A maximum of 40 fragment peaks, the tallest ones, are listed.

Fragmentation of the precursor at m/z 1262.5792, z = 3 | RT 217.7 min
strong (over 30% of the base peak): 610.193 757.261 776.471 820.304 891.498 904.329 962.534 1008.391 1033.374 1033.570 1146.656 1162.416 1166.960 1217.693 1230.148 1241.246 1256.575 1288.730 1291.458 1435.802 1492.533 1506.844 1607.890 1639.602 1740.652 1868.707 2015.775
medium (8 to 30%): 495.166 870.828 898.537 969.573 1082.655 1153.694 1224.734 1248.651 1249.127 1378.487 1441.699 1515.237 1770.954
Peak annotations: 1033.570: y9, 1008.391: b15++, 1217.693: y11, 904.329: b6, 1033.374: b7, 757.261: b5, 962.534: y8, 1291.458: b9, 1146.656: y10, 1288.730: y12, 1639.602: b12, 1241.246: prec-CH4SO+++, 610.193: b4, 1162.416: b8, 1435.802: y13, 820.304: b12++, 1492.533: b11, 1868.707: b14, 1607.890: y15, 776.471: y6, 891.498: y7, 1166.960: b18-H2O++, 2015.775: b15, 1256.575: prec-H2O+++, 1506.844: y14, 1740.652: b13, 1515.237: y26++, 495.166: b3, 1770.954: y16, 1153.694: y11-CH4SO, 870.828: b13++, 969.573: y9-CH4SO, 1224.734: y12-CH4SO, 1441.699: y25++, 898.537: y8-CH4SO, 1082.655: y10-CH4SO, 1378.487: b10
Candidate: C(+125.05)EHDFFEEESNFTQFYTAFAALAADKLM(+15.99)QIK
Posterior probability: 99%
Not ruled out: none close
PTMs: N-ethylmaleimide on C1 and oxidation on M28
Chemical formula: C172H245N39O54S2
Matched intensity: 95%
Bond coverage: 23 of 30
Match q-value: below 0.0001
Protein: Protein purity of essence (poe, Q9VLT5)
Position in protein: 40-70
Precursor neutral mass: 3784.716 Da
Order taken from the database: C1-H3, K26-K31

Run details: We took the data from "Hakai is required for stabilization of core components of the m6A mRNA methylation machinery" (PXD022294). The specimen is from Drosophila melanogaster. Sample conditions: strain: S2R+; material: cells; genotype: control knockdown (lacZ dsRNA). Digest: trypsin. Mass spectrometer: Q Exactive Plus. Fragmentation method: HCD.